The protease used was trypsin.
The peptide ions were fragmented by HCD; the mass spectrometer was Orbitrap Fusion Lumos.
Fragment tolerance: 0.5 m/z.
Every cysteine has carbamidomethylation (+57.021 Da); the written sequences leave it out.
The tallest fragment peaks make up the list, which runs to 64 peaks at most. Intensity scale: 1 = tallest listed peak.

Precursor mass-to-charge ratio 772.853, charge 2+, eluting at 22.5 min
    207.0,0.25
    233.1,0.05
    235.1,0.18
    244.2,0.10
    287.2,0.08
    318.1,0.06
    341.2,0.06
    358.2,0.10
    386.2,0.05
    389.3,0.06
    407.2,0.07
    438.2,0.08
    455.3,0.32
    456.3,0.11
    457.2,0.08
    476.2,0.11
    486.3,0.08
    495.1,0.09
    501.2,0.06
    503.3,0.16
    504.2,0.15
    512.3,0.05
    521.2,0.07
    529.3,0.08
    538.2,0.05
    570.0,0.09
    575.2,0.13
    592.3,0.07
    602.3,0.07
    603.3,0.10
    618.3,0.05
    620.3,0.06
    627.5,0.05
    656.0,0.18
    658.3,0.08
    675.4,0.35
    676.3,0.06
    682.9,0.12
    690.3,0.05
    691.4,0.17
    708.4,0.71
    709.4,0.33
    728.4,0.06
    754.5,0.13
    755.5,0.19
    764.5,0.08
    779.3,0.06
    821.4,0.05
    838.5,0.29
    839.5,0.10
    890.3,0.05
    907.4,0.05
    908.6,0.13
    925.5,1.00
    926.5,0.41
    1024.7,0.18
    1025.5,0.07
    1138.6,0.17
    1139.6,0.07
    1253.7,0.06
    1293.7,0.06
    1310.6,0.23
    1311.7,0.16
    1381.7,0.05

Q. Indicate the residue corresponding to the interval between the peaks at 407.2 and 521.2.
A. With a residue mass of 114.0, asparagine (N) matches the gap of 114.0.

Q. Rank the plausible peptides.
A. {"YAGDNVSYGDNNKK": 0.99}

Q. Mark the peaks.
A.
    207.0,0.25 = a2
    233.1,0.05 = none
    235.1,0.18 = b2
    244.2,0.10 = none
    287.2,0.08 = none
    318.1,0.06 = none
    341.2,0.06 = none
    358.2,0.10 = none
    386.2,0.05 = none
    389.3,0.06 = y3
    407.2,0.07 = b4
    438.2,0.08 = none
    455.3,0.32 = none
    456.3,0.11 = none
    457.2,0.08 = none
    476.2,0.11 = none
    486.3,0.08 = y4-17
    495.1,0.09 = none
    501.2,0.06 = none
    503.3,0.16 = y4
    504.2,0.15 = none
    512.3,0.05 = none
    521.2,0.07 = b5
    529.3,0.08 = none
    538.2,0.05 = none
    570.0,0.09 = y10^2+
    575.2,0.13 = none
    592.3,0.07 = a6
    602.3,0.07 = b6-18
    603.3,0.10 = b6-17
    618.3,0.05 = y5
    620.3,0.06 = b6
    627.5,0.05 = y11^2+
    656.0,0.18 = y12^2+
    658.3,0.08 = y6-17
    675.4,0.35 = y6
    676.3,0.06 = y6 isotope
    682.9,0.12 = none
    690.3,0.05 = b7-17
    691.4,0.17 = y13^2+
    708.4,0.71 = none
    709.4,0.33 = none
    728.4,0.06 = none
    754.5,0.13 = none
    755.5,0.19 = none
    764.5,0.08 = none
    779.3,0.06 = none
    821.4,0.05 = y7-17
    838.5,0.29 = y7
    839.5,0.10 = y7 isotope
    890.3,0.05 = none
    907.4,0.05 = y8-18
    908.6,0.13 = none
    925.5,1.00 = y8
    926.5,0.41 = y8 isotope
    1024.7,0.18 = y9
    1025.5,0.07 = none
    1138.6,0.17 = y10
    1139.6,0.07 = none
    1253.7,0.06 = y11
    1293.7,0.06 = y12-17
    1310.6,0.23 = y12
    1311.7,0.16 = y12 isotope
    1381.7,0.05 = none